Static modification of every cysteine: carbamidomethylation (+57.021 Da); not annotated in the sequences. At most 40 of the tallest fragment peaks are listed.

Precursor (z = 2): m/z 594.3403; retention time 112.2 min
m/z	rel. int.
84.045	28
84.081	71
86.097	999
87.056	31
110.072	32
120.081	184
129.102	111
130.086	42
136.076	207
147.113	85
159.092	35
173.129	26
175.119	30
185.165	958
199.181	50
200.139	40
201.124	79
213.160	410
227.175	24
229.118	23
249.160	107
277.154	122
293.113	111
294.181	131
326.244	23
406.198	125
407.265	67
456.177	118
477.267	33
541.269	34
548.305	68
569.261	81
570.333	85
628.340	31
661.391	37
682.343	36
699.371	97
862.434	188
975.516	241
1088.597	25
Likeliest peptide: VIIYEYLFK
Confidence: very high
Formula: C61H90N10O14; Calculated mass: 1186.6638 Da; Precursor mass error: +1.9 ppm; Cleavages seen: 8 of 8; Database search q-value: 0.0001; From protein: Plectin/eS10 N-terminal domain-containing protein (NEMVEDRAFT_v1g239161, A7RLM9); Species: Nematostella vectensis
Peak identities: 84.045 is E-H2O immonium, 84.081 is K-NH3 immonium, 86.097 is L/I immonium, 120.081 is F immonium, 129.102 is y1-H2O, 130.086 is y1-NH3, 136.076 is Y immonium, 147.113 is y1, 185.165 is a2, 199.181 is II-CO internal, 213.160 is b2, 227.175 is II internal, 277.154 is y2-NH3, 293.113 is YE internal, 294.181 is y2, 326.244 is b3, 406.198 is IYE internal, 407.265 is y3, 456.177 is YEY internal, 569.261 is IYEY internal, 570.333 is y4, 682.343 is y5-NH3, 699.371 is y5, 862.434 is y6, 975.516 is y7, 1088.597 is y8

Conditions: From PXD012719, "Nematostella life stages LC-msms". Sampled organism(s): Nematostella vectensis. Protein cleavage by trypsin. Note that the data were acquired on Q Exactive with HCD fragmentation.